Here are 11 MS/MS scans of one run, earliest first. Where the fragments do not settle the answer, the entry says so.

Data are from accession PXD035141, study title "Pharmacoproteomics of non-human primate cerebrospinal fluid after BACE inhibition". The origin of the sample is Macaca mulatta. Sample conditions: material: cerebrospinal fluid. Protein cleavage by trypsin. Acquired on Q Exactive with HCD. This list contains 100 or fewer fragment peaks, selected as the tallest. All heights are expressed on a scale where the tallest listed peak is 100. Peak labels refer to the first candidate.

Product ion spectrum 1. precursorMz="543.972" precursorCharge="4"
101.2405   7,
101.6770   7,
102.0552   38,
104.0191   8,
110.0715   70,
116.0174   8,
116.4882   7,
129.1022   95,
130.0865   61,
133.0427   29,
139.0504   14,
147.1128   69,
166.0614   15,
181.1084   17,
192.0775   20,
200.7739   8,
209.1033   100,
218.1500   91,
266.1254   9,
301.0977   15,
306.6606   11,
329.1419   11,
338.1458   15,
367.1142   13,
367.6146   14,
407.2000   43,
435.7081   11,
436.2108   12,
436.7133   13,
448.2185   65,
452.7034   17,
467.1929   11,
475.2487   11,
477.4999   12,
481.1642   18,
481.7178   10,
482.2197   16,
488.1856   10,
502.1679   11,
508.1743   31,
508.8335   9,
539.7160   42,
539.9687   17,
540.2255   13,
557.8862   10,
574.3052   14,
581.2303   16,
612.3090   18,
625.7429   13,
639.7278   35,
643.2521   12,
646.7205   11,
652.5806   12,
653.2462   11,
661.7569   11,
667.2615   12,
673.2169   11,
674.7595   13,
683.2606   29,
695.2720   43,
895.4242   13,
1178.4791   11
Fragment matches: 147.11 -> y1, 218.15 -> y2, 475.25 -> y4, 612.31 -> y5, 306.66 -> y5(2+), 895.42 -> y8, 448.22 -> y8(2+), 625.74 -> y11(2+), 683.26 -> y12(2+), 209.10 -> b2, 338.15 -> b3, 581.23 -> b5, 695.27 -> b6, 639.73 -> b11(2+), 652.58 -> b17(3+), 129.10 -> y1-H2O, 130.09 -> y1-NH3, 674.76 -> y12-NH3(2+), 181.11 -> a2, 539.72 -> p-NH3(4+), 266.13 -> HQ internal, 102.06 -> immonium E, 110.07 -> immonium H, 539.97 -> p-NH3(4+) iso1
Peptide candidates:
- AHENENIDTSEPGEHQEAK with a calcium ion in place of two protons (+37.947 Da); the site is not settled - 0.90

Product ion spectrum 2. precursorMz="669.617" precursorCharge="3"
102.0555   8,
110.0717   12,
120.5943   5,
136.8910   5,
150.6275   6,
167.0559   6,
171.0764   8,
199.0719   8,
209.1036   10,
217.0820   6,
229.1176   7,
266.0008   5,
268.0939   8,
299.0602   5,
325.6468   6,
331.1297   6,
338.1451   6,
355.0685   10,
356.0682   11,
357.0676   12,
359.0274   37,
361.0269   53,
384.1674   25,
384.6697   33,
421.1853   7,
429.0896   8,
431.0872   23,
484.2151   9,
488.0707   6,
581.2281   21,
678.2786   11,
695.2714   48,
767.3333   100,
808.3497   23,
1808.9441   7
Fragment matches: 484.22 -> y4, 767.33 -> y7, 384.17 -> y7(2+), 209.10 -> b2, 338.15 -> b3, 581.23 -> b5, 695.27 -> b6, 808.35 -> b7, 199.07 -> DT-H2O internal, 217.08 -> DT internal, 229.12 -> ID internal, 678.28 -> PGEHQE internal, 102.06 -> immonium E, 110.07 -> immonium H
Peptide candidates:
- AHENENIDTSEPGEHQEA - 0.90
Molecular formula: C80H119N25O36
Theoretical neutral mass: 2005.8250 Da
Specificity: one end was not made by the enzyme

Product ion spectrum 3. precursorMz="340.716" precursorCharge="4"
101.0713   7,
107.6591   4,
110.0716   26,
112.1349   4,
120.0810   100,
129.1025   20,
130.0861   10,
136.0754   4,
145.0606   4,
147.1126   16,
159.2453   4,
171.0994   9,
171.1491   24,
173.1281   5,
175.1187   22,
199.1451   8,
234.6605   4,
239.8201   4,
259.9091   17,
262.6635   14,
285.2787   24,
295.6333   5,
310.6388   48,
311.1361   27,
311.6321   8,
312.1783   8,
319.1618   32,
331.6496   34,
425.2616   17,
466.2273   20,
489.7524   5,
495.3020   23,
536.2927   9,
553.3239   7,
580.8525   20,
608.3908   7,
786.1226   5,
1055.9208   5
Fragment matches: 175.12 -> y1, 312.18 -> y2, 425.26 -> y3, 553.32 -> y4, 580.85 -> y10(2+), 199.15 -> b2, 536.29 -> y4-NH3, 171.15 -> a2, 101.07 -> immonium Q, 110.07 -> immonium H
Peptide candidates:
- VVAVRPAIQIHR at M+1 - 0.90
Molecular formula: C61H107N21O14
Theoretical neutral mass: 1357.8306 Da

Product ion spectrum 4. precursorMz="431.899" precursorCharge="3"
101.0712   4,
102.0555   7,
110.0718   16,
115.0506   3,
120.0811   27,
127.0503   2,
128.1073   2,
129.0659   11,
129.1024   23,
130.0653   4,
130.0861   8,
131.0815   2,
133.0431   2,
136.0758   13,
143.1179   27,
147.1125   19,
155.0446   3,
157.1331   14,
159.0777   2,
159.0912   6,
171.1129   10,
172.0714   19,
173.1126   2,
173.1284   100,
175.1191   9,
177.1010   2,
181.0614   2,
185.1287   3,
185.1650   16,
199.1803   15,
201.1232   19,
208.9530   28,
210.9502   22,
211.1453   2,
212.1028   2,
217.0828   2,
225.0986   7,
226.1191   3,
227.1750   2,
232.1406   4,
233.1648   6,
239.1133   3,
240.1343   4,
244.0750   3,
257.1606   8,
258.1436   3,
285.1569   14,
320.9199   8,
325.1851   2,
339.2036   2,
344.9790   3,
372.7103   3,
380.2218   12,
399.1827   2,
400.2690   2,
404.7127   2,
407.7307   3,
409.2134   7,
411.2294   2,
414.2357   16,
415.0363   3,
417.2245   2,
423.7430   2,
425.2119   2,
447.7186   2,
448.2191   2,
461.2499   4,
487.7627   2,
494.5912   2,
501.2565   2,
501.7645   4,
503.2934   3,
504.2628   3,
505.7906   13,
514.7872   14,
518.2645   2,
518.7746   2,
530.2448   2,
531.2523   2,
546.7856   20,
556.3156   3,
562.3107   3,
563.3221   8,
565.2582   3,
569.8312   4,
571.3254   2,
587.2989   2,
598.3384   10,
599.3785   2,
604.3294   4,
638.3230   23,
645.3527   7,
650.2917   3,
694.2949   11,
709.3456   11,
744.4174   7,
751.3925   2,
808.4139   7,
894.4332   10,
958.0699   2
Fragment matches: 147.11 -> y1, 562.31 -> y4, 709.35 -> y5, 808.41 -> y6, 404.71 -> y6(2+), 461.25 -> y7(2+), 546.79 -> y9(2+), 201.12 -> b2, 258.14 -> b3, 129.10 -> y1-H2O, 130.09 -> y1-NH3, 645.35 -> y5-CH4SO, 744.42 -> y6-CH4SO, 372.71 -> y6-CH4SO(2+), 514.79 -> y9-CH4SO(2+), 240.13 -> b3-H2O, 173.13 -> a2, 285.16 -> LGN internal, 133.04 -> immonium C(cam)
Peptide candidates:
- SLGNIVM(+15.99)VC(+57.02)RK at M+1 - 0.99
Molecular formula: C53H97N17O16S2
Theoretical neutral mass: 1291.6741 Da

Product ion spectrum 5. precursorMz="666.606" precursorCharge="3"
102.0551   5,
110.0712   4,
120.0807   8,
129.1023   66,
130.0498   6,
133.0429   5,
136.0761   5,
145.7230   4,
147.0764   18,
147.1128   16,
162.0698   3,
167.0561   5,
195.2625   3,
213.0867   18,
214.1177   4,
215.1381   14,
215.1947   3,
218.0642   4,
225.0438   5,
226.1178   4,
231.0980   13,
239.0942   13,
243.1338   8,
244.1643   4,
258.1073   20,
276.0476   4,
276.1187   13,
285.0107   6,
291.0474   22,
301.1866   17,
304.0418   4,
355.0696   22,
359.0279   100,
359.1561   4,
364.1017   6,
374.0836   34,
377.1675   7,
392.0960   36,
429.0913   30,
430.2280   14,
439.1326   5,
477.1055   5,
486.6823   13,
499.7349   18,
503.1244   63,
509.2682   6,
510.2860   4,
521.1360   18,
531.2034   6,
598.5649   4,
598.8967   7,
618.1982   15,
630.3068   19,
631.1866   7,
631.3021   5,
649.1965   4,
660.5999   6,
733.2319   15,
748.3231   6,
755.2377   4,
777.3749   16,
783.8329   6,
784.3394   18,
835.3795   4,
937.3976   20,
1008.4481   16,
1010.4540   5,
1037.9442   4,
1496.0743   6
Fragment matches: 147.11 -> y1, 244.16 -> y2, 301.19 -> y3, 430.23 -> y4, 630.31 -> y6, 777.37 -> y7, 937.40 -> y8, 1008.45 -> y9, 748.32 -> y13(2+), 783.83 -> y14(2+), 304.04 -> b2, 618.20 -> b5, 733.23 -> b6, 531.20 -> b9(2+), 129.10 -> y1-H2O, 486.68 -> b8-H2O(2+), 276.05 -> a2, 660.60 -> p-H2O(3+), 359.16 -> DDK internal, 102.06 -> immonium E, 120.08 -> immonium F, 133.04 -> immonium C(cam)
Peptide candidates:
- C(+39.99)C(+57.02)KADDKEAC(+57.02)FAEEGPK - 0.90
Theoretical neutral mass: 1996.7965 Da

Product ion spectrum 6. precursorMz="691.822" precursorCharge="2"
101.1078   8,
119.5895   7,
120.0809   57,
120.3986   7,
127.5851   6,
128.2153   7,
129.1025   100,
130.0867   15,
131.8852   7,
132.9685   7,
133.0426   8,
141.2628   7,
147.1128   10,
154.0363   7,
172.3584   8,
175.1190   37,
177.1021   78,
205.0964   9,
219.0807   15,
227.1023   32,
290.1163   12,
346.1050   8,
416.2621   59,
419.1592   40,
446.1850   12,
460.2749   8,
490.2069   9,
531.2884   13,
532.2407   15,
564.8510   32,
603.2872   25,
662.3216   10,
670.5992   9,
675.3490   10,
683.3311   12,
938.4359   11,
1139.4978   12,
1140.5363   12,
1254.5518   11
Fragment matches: 175.12 -> y1, 416.26 -> y3, 531.29 -> y4, 662.32 -> y5, 1139.50 -> y9, 1254.55 -> y10, 446.19 -> b4, 227.10 -> b2-NH3, 101.11 -> a1, 120.08 -> immonium F
Peptide candidates:
- KDSDFQMN(+0.98)QLR - 0.98
Molecular formula: C57H91N17O21S
Theoretical neutral mass: 1381.6296 Da

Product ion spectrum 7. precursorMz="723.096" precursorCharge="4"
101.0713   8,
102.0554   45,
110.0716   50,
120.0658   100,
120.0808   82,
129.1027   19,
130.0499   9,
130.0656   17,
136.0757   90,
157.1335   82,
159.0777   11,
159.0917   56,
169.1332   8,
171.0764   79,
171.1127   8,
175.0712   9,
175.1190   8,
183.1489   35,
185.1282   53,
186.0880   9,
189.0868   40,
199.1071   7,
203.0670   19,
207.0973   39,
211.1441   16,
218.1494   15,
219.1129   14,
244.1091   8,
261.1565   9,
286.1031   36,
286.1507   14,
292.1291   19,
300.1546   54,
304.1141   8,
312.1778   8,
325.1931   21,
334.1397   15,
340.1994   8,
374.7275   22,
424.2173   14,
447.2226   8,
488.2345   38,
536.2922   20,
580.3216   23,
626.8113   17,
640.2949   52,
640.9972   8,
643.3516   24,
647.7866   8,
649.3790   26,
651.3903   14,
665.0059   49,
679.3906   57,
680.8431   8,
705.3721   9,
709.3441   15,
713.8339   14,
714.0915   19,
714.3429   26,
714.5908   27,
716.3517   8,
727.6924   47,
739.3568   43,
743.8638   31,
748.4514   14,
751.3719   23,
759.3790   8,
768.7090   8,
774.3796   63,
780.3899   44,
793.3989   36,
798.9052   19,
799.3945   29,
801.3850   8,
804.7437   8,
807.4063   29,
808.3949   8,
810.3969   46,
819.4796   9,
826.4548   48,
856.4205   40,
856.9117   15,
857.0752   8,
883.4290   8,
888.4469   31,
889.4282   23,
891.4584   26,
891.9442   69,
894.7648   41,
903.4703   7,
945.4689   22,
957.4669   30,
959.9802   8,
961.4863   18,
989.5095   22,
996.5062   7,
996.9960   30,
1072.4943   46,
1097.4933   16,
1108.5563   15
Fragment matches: 120.07 -> y1, 207.10 -> y2, 286.15 -> b2, 536.29 -> b4, 649.38 -> b5, 325.19 -> b5(2+), 748.45 -> b6, 374.73 -> b6(2+), 819.48 -> b7, 1108.56 -> b9, 626.81 -> b11(2+), 743.86 -> b13(2+), 793.40 -> b14(2+), 891.46 -> b16(2+), 959.98 -> b17(2+), 727.69 -> b19(3+), 751.37 -> b20(3+), 780.39 -> b21(3+), 856.42 -> b23(3+), 894.76 -> b24(3+), 189.09 -> y2-H2O, 304.11 -> y3-H2O, 102.06 -> a1, 334.14 -> FDA internal, 110.07 -> immonium H, 120.08 -> immonium F
Peptide candidates:
- ERHIIVAC(+57.02)EGSPHVPVHFDASVEDST at M+1 - 0.99
Molecular formula: C124H190N36O42S
Theoretical neutral mass: 2887.3559 Da

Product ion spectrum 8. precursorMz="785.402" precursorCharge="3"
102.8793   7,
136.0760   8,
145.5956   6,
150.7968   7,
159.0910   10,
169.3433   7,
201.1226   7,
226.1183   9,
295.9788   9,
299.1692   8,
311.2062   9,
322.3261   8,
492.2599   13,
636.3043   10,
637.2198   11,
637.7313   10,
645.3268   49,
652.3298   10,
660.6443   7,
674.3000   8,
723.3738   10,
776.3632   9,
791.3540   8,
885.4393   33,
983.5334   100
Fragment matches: 645.33 -> y6, 983.53 -> y10, 492.26 -> y10(2+), 201.12 -> b2, 226.12 -> PQ internal, 299.17 -> QGL internal
Peptide candidates:
- VTTSC(+57.02)PQQGLQAVPAGIPASSQR at M+1 - 0.60
- other - 0.40

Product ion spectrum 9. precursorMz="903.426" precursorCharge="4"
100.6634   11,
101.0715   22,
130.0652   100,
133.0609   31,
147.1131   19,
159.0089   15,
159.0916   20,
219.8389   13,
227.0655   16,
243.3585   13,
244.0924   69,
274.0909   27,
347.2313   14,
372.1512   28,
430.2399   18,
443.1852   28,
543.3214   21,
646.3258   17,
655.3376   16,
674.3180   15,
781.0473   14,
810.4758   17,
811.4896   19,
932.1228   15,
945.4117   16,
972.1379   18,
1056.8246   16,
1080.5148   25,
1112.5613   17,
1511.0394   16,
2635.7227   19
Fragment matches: 147.11 -> y1, 347.23 -> y3, 1112.56 -> y19(2+), 244.09 -> b2, 372.15 -> b3, 443.19 -> b4, 227.07 -> b2-NH3, 101.07 -> immonium Q, 159.09 -> immonium W
Peptide candidates:
- DQQAPYYNYKDPAGHFHQVWYDNPQSISLK at M+1 - 0.55
- other - 0.45

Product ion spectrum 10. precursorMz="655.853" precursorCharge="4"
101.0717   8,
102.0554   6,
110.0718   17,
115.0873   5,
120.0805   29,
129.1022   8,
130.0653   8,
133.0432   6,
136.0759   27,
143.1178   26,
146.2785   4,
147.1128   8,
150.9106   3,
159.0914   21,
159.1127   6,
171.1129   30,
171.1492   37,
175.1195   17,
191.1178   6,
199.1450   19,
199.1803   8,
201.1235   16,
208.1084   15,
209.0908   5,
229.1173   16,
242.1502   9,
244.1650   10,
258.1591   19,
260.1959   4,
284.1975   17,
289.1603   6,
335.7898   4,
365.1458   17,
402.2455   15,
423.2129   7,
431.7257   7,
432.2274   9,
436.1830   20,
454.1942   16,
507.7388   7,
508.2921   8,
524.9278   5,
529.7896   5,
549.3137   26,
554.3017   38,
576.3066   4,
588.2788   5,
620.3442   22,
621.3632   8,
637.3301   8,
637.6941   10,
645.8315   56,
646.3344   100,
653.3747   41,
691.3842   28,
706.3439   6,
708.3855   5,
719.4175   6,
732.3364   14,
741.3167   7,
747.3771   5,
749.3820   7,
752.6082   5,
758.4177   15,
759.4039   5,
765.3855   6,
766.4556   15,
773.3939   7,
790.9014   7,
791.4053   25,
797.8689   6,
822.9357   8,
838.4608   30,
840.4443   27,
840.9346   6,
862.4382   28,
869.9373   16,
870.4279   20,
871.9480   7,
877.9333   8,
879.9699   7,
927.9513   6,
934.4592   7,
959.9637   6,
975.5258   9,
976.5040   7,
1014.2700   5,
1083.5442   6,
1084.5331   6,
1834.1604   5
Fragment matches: 175.12 -> y1, 508.29 -> y4, 637.33 -> y5, 765.39 -> y6, 862.44 -> y7, 431.73 -> y7(2+), 975.53 -> y8, 877.93 -> y14(2+), 258.16 -> b2, 554.30 -> b5, 653.37 -> b6, 766.46 -> b7, 773.39 -> b13(2+), 822.94 -> b14(2+), 747.38 -> y6-H2O, 423.21 -> y7-NH3(2+), 101.07 -> immonium Q, 102.06 -> immonium E, 110.07 -> immonium H, 120.08 -> immonium F, 159.09 -> immonium W, 432.23 -> y7(2+) iso1
Peptide candidates:
- TRPAQVLVNNEWHVLPQESVFR at M+1 - 0.99
Molecular formula: C118H183N35O33
Theoretical neutral mass: 2618.3718 Da

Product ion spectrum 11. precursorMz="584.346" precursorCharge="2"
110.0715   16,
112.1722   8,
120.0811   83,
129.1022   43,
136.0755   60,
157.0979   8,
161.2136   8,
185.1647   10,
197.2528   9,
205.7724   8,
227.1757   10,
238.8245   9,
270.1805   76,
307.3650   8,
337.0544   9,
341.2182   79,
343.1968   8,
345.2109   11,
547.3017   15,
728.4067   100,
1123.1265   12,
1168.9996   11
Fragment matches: 728.41 -> y7, 157.10 -> b1, 270.18 -> b2, 341.22 -> b3, 129.10 -> a1
Peptide candidates:
- (+43.01)-LLAVPAANTVR - 0.40
- other - 0.60